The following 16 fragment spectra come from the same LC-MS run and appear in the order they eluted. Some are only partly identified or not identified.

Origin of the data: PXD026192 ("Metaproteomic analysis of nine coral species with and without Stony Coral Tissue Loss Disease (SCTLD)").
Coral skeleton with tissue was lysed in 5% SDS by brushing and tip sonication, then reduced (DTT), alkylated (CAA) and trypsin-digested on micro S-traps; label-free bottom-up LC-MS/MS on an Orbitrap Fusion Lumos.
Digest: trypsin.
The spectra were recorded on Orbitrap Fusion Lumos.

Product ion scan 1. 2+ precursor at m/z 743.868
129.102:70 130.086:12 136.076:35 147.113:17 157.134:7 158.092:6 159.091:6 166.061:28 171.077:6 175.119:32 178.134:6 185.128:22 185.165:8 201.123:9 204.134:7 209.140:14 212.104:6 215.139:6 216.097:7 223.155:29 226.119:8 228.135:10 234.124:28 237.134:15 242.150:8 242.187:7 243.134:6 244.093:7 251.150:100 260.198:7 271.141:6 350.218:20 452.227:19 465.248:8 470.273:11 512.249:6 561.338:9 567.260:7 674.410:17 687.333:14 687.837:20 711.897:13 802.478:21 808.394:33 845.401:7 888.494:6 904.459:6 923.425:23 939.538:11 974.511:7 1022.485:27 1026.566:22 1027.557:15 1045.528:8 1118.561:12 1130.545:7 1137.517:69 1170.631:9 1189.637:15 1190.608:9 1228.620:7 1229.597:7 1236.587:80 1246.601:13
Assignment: LHVDVDLQDNYR, 0.99
Peak assignments:
Y immonium	136.076
y1-NH3	158.092
y1	175.119
HV-CO internal	209.140
QD-CO internal	216.097
a2	223.155
HV internal	237.134
LQ internal	242.150
QD internal	244.093
b2	251.150
b3	350.218
y3	452.227
b4	465.248
y4	567.260
y11^2	687.333
y11^2 iso1	687.837
y6	808.394
y7	923.425
y8	1022.485
y9	1137.517
y10	1236.587

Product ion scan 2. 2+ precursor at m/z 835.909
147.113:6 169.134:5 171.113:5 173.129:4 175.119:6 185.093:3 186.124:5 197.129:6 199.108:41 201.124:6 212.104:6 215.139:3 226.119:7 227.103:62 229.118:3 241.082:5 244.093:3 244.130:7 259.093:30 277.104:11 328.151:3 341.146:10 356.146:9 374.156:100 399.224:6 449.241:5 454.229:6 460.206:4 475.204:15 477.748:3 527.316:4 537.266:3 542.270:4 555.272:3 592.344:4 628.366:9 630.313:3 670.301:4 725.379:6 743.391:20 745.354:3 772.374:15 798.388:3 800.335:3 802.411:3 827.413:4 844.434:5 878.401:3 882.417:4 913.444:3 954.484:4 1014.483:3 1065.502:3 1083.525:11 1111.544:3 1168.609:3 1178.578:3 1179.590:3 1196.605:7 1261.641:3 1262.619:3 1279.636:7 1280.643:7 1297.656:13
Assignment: LGIDKTDPNELTPEE, 0.99
Peak assignments:
b2	171.113
LT-H2O internal	197.129
TP internal	199.108
ID-CO internal	201.124
PN internal	212.104
LT internal	215.139
PE internal	227.103
ID internal	229.118
NE internal	244.093
DK internal	244.130
y2-H2O	259.093
y2	277.104
TPE internal	328.151
PNE internal	341.146
y3-H2O	356.146
y3	374.156
b4	399.224
PNEL internal	454.229
DKTD internal	460.206
y4	475.204
b9^2	477.748
b5	527.316
b10^2	542.270
b6	628.366
b7-H2O	725.379
b7	743.391
b9	954.484
b10	1083.525
b11-NH3	1179.590
b11	1196.605
b12-H2O	1279.636
b12-NH3	1280.643
b12	1297.656

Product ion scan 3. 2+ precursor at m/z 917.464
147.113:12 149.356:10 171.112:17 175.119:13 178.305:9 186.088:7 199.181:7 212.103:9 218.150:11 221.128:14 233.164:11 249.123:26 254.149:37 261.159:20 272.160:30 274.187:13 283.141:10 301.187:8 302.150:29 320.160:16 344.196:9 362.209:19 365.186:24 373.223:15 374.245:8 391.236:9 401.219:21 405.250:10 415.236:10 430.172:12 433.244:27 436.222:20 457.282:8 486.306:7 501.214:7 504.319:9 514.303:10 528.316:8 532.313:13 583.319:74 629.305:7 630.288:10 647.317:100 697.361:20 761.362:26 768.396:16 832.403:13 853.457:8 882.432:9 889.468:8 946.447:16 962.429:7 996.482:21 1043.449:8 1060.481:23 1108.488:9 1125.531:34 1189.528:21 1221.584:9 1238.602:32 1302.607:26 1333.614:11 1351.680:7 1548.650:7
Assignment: not identified

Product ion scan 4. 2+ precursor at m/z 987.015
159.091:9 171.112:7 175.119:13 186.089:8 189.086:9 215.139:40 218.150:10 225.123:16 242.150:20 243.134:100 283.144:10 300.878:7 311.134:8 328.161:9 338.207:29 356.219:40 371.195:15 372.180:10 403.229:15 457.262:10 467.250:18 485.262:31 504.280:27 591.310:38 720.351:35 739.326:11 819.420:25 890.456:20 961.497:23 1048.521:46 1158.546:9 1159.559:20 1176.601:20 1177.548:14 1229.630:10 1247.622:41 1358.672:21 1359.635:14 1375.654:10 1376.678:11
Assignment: unassigned

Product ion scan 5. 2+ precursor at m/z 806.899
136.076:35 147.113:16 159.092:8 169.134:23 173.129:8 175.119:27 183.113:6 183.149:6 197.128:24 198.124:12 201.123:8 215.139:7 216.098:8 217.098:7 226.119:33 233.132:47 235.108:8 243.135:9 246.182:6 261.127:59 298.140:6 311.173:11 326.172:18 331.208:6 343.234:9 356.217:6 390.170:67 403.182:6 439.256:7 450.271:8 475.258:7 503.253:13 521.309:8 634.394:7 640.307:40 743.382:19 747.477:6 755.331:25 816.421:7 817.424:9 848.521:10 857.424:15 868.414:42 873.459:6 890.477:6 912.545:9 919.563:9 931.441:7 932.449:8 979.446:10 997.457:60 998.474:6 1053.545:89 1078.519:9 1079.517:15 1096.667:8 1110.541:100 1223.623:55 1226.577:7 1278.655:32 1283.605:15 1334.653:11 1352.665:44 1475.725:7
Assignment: no peptide assigned

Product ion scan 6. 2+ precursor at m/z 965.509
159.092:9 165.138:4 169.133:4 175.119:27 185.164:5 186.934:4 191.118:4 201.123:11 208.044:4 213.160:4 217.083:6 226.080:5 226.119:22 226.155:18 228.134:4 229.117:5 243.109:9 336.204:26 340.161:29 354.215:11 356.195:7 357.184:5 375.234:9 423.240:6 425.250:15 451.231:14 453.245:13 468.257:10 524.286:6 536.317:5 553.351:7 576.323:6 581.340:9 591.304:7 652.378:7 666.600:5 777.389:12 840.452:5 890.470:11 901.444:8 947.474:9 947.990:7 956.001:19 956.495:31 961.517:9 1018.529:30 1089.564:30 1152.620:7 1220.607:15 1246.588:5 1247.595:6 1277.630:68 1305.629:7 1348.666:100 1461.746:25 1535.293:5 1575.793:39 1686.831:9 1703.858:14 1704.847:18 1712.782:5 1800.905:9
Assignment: KPQNIAGMAGALWSETVR isolated at M+1, 0.99
Peak assignments:
W immonium	159.092
y1	175.119
TV internal	201.123
SE internal	217.083
PQ internal	226.119
b2	226.155
NI internal	228.134
QN internal	243.109
b3-H2O	336.204
PQN internal	340.161
b3	354.215
QNI internal	356.195
y3	375.234
b4-NH3	451.231
PQNI internal	453.245
b4	468.257
PQNIA internal	524.286
b5	581.340
y5	591.304
b6	652.378
y6	777.389
y7	890.470
parent-H2O^2	956.001
parent-NH3^2	956.495
y8	961.517
y9	1018.529
y10	1089.564
b12	1152.620
y11	1220.607
y12	1277.630
y13	1348.666
y14	1461.746
y15	1575.793
y16-NH3	1686.831
y16	1703.858
y16 iso1	1704.847
y17	1800.905

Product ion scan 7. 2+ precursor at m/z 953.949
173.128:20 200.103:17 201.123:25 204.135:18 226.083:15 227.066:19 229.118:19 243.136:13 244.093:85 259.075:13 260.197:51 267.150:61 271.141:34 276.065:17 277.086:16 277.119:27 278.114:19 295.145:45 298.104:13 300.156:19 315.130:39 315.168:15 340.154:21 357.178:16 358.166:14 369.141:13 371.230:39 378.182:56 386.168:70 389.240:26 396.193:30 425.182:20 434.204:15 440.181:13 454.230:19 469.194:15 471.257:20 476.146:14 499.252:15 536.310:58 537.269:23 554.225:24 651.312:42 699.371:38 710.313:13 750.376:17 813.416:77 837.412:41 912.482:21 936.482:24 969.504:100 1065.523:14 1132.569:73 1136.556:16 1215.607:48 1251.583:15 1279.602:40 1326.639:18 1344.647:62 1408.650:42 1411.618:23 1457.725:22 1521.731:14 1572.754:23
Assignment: none found

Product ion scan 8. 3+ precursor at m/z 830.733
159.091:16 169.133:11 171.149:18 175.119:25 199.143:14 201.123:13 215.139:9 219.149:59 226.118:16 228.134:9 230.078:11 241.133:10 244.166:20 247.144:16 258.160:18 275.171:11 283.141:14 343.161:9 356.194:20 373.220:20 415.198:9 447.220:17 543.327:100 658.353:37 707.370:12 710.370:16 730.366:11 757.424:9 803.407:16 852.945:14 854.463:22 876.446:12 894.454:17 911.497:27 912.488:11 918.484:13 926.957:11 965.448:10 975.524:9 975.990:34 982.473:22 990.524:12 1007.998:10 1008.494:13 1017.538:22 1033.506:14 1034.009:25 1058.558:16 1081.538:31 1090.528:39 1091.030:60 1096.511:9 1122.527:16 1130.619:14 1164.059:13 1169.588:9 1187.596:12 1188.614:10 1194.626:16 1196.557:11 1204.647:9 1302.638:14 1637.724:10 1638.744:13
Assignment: VFN[Deamidated]DYMVFREEFGPVDGLPTR isolated at M+1, 0.85 / something else, 0.15
Peak assignments:
y1	175.119
a2	219.149
b2	247.144
y2-H2O	258.160
y3-NH3	356.194
y3	373.220
y5	543.327
y6	658.353
y7	757.424
y8	854.463
y9-NH3	894.454
y9	911.497
y10	1058.558
y11-H2O	1169.588
y11	1187.596

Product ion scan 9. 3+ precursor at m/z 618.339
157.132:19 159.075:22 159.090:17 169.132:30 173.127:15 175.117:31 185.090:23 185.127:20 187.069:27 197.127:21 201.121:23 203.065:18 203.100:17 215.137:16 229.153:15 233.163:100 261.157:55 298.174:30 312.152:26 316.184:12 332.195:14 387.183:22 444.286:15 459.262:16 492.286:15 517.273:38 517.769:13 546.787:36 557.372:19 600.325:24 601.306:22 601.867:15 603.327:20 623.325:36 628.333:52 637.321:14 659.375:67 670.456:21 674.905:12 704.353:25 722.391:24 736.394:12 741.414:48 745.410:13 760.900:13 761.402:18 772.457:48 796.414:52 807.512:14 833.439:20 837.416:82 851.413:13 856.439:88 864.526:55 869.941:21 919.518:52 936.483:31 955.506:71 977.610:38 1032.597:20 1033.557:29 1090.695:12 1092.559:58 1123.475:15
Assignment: IFAISDIHVDIPENLR isolated at M+1, 0.99
Peak assignments:
y1	175.117
a2	233.163
b2	261.157
b3	332.195
AISD internal	387.183
y9^2	546.787
y10^2	603.327
y5	628.333
y12^2	704.353
y6	741.414
y13^2	760.900
y13^2 iso1	761.402
y14^2	796.414
y7	856.439
y15^2	869.941
y8	955.506
y9	1092.559

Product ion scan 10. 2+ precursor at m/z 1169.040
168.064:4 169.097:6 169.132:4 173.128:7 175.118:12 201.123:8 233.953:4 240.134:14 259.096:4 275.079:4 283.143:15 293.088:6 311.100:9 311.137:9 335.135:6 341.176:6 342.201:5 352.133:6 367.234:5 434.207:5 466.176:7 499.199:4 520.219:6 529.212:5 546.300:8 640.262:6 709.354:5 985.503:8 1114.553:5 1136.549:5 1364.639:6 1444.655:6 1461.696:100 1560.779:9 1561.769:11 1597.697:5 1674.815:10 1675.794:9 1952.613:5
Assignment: FYMGYNVPSYEYLYNLGDK isolated at M+1, 0.98
Peak assignments:
a2	283.143
b2	311.137
GYN internal	335.135
YMG internal	352.133
GYNV internal	434.207
MGYN internal	466.176
b4	499.199
PSYEY internal	640.262
y6	709.354
y8	985.503
y9	1114.553
y11	1364.639
y12-NH3	1444.655
y12	1461.696
y13	1560.779
y13 iso1	1561.769
y14	1674.815

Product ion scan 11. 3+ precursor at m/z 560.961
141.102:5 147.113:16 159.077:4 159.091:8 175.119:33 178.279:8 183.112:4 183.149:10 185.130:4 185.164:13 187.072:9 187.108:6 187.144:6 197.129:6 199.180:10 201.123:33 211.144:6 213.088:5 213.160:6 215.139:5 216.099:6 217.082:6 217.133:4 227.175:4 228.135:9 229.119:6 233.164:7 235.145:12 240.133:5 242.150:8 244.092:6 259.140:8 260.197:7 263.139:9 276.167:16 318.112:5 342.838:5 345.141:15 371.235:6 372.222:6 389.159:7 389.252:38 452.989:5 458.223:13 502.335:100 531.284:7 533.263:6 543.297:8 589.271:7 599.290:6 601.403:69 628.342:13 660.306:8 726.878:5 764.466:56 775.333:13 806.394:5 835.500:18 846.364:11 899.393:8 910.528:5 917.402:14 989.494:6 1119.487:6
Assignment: unassigned

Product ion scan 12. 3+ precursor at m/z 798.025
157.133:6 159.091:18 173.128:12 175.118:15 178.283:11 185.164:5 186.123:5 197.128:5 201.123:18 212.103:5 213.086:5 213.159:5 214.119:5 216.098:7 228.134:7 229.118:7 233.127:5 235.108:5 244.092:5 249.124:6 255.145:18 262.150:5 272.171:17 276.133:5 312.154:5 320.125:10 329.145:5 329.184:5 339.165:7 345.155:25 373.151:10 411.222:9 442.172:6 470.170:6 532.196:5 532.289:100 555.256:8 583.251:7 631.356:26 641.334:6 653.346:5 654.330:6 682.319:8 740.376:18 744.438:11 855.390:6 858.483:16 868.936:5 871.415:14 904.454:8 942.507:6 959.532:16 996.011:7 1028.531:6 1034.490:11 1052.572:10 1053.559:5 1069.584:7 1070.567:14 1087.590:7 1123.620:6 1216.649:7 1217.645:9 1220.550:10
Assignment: TVDPNGDGVVSMGEYMAFM[Oxidation]ISR, 0.80 / TVDPNGDGVVSMGEYM[Oxidation]AFMISR, 0.10
Peak assignments (best match):
a2	173.128
y1	175.118
b2	201.123
y2	262.150
y6	740.376
b9	855.390
y7	871.415
y8	1034.490
y10	1220.550

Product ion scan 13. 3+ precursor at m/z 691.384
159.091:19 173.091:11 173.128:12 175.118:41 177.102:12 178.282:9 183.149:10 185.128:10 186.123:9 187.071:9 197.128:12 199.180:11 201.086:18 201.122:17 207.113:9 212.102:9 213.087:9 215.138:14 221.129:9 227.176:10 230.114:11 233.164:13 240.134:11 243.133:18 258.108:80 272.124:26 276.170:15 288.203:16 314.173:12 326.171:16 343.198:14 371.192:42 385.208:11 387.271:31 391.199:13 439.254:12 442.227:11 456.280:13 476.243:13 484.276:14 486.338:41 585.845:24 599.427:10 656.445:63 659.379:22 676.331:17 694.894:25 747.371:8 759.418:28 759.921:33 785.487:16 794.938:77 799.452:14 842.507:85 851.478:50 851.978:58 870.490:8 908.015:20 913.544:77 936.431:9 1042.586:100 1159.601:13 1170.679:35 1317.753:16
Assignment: no peptide assigned

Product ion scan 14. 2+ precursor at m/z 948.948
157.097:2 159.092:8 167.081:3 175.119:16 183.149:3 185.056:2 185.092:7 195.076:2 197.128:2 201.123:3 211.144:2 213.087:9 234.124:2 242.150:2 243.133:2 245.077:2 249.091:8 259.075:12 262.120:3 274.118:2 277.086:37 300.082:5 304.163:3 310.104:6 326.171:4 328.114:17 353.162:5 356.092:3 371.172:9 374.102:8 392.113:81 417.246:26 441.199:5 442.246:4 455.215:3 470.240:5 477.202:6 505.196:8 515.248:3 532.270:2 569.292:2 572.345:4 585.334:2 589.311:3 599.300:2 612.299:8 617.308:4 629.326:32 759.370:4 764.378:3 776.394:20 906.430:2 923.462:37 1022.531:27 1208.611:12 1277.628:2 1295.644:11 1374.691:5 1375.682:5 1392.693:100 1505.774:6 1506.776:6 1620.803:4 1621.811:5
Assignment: M[Oxidation]EDLPSWVFFPDVE[Methyl]R, 0.55 / M[Oxidation]EDLPSWVFFPD[Methyl]VER, 0.20 / something else, 0.25
Peak assignments (best match):
PS-CO internal	157.097
W immonium	159.092
PS-H2O internal	167.081
y1	175.119
LP-CO internal	183.149
PS internal	185.092
LP internal	211.144
b2-CH4SO	213.087
VE[Methyl] internal	243.133
ED internal	245.077
a2	249.091
b2-H2O	259.075
SW internal	274.118
b2	277.086
DLP internal	326.171
b3-CH4SO	328.114
PSW-H2O internal	353.162
PSW internal	371.172
b3-H2O	374.102
b3	392.113
y3	417.246
b4-CH4SO	441.199
EDLP internal	455.215
PSWV internal	470.240
a4	477.202
b4	505.196
y4-NH3	515.248
y4	532.270
y5-NH3	612.299
PSWVF internal	617.308
y5	629.326
y6-NH3	759.370
PSWVFF internal	764.378
y6	776.394
y7-NH3	906.430
y7	923.462
y8	1022.531
y9	1208.611
y10-H2O	1277.628
y10	1295.644
y11-H2O	1374.691
y11-H2O iso1	1375.682
y11	1392.693
y12	1505.774
y12 iso1	1506.776
y13	1620.803
y13 iso1	1621.811

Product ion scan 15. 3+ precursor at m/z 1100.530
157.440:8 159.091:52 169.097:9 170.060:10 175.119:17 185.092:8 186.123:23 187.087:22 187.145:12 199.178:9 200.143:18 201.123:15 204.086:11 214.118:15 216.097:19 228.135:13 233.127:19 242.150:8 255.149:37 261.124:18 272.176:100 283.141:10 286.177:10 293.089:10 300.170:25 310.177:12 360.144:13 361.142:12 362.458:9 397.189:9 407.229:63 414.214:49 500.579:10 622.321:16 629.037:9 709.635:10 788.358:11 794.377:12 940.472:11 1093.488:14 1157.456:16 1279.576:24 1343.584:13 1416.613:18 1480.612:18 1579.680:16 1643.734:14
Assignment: WINVNTLALVTETTVYHWSM[Oxidation]EGDSQPYK isolated at M+1, 0.80 / WINVN[Deamidated]TLALVTETTVYHWSM[Oxidation]EGDSQPYK, 0.10
Peak assignments (best match):
W immonium	159.091
NV-CO internal	186.123
VT internal	201.123
NV internal	214.118
NT internal	216.097
IN internal	228.135
PY-CO internal	233.127
PY internal	261.124
a2	272.176
TLA internal	286.177
b2	300.170
y2	310.177
b3-NH3	397.189
y3	407.229
b3	414.214
y5	622.321
y7	794.377
y12-CH4SO	1416.613
y12	1480.612
y13-CH4SO	1579.680

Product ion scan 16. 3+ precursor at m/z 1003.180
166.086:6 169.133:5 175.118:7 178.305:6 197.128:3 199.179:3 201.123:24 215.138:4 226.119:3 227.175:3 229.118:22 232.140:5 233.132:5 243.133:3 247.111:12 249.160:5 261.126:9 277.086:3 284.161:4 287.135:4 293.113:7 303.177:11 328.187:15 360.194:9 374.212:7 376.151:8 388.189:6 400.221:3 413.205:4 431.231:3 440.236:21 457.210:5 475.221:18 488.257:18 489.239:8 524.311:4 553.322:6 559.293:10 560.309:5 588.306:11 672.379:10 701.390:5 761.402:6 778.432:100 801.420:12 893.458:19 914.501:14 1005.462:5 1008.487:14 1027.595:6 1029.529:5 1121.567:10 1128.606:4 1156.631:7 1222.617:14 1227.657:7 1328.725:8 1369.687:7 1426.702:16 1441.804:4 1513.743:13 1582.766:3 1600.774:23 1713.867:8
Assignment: none found